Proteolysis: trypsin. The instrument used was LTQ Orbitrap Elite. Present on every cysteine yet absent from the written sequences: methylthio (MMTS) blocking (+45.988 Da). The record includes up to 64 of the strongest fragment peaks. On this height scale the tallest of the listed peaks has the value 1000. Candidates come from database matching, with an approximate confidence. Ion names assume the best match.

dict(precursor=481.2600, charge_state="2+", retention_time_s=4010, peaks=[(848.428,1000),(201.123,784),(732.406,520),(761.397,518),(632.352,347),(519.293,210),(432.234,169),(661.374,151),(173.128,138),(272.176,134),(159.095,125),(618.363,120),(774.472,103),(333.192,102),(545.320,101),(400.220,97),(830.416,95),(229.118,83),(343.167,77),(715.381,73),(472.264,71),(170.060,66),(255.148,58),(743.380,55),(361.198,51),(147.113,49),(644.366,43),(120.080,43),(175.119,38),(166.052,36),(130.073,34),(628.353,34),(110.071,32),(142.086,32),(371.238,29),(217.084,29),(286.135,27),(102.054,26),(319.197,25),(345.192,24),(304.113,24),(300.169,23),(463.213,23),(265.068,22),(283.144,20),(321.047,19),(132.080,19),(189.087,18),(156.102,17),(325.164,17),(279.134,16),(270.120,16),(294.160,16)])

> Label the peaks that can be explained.
175.119 y1 +R | 361.198 y2 +W | 432.234 y3 +A | 545.320 y4 +L | 632.352 y5 +S | 761.397 y6 +E | 848.428 y7 +S | 201.123 b2 +IS | 743.380 y6-H2O | 830.416 y7-H2O | 173.128 a2 | 304.113 int(SES) | 102.054 immonium E

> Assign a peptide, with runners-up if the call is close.
ISESLAWR 0.99